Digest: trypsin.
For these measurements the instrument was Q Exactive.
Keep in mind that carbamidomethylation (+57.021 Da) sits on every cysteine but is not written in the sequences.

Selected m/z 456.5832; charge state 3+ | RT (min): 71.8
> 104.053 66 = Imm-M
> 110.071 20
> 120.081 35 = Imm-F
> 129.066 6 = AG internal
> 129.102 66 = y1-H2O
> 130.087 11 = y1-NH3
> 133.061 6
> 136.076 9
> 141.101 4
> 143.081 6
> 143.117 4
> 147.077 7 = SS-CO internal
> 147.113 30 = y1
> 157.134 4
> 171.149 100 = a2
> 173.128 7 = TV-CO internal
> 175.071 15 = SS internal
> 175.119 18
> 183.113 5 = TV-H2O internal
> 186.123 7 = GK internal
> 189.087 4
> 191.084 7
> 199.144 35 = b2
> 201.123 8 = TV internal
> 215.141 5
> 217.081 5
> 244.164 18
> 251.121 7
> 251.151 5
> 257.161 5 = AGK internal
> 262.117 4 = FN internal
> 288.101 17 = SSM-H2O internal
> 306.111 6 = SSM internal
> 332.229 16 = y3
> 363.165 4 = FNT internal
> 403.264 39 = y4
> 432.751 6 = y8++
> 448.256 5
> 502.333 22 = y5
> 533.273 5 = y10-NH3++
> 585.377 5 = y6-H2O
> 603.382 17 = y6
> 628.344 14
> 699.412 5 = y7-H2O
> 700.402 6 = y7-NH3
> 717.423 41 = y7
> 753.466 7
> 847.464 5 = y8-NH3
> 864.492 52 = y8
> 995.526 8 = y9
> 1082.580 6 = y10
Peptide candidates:
1. VVSSMFNTVAGKK (prob. 0.99)
Modifications: none
Chemical formula: C60H102N16O18S
Calculated mass: 1366.7279 Da
Precursor mass error: -0.1 ppm
Share of listed intensity explained: 82%
Order not shown by the fragments: G11-K12